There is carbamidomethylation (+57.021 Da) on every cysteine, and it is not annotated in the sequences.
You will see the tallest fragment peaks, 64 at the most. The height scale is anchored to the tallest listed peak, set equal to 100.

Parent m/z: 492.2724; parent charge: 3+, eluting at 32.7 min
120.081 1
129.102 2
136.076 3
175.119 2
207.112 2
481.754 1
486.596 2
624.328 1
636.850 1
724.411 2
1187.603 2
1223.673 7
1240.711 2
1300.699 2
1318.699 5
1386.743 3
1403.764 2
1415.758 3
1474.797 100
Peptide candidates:
  RAYGFRGPGPQLR: 90%
Species: Homo sapiens | Neutral mass: 1473.795 Da | Order not fixed by the main ion series: Y3-R6, G7-G9, P10-Q11
Annotated peaks: {"1474.797": "precursor", "1318.699": "y12", "136.076": "imm(Y)", "486.596": "precursor-NH3 3+", "175.119": "y1", "1300.699": "b12", "1187.603": "b11", "724.411": "y7", "481.754": "b9 2+", "624.328": "y11 2+", "120.081": "imm(F)"}

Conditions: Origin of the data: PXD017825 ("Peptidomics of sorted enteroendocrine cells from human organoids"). The sample derives from Homo sapiens. Conditions of this sample: strain: hGLU-Venus ileal organoid line; material: FACS-sorted cells from ileal organoids; genotype: Venus knock-in at proglucagon locus; extract: peptide extract (acetonitrile precipitation, SPE, reduced and alkylated). Note that the peptides were measured with no protease digestion. MS instrument: Q Exactive.